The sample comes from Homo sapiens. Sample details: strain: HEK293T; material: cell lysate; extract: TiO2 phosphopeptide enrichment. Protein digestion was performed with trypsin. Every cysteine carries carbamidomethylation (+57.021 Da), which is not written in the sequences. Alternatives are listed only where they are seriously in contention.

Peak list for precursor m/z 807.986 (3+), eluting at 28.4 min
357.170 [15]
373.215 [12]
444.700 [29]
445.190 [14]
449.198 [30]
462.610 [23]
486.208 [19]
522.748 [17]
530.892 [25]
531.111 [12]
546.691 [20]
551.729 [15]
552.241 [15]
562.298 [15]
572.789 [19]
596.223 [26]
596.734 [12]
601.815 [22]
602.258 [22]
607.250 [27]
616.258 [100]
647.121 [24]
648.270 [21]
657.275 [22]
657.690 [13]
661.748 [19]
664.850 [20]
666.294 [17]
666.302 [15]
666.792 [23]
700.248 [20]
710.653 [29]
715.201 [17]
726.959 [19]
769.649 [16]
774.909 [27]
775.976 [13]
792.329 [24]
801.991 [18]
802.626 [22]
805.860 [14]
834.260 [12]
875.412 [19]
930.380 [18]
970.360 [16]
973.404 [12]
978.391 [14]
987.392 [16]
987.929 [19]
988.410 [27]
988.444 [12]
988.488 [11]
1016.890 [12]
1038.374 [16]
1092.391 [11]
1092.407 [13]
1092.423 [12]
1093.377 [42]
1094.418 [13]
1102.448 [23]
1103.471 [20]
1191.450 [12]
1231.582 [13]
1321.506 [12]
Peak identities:
449.198 y(4)
792.329 y(7) +DDI
1092.391 y(9) +GY[+79.9663]
546.691 y(9)++
1191.450 y(10) +V
596.223 y(10)++
988.410 b(8)
1102.448 b(9) +N
551.729 b(9)++
616.258 b(10)++ +E
987.392 b(16)++
486.208 b(8)-NH3++
607.250 b(10)-H2O++
657.275 b(11)-NH3++
978.391 b(16)-H2O++
801.991 prec-H2O+++
531.111 internal GY[+79.9663]DD
Potential peptides:
1) REDEEESLNEVGY[+79.9663]DDIGGCR, 90%
Monoisotopic mass: 2420.9428 Da | Cleavages seen: 6 of 19 | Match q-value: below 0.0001 | From protein: Transitional endoplasmic reticulum ATPase (VCP, P55072) | Location: 191-210 | Taxon: Homo sapiens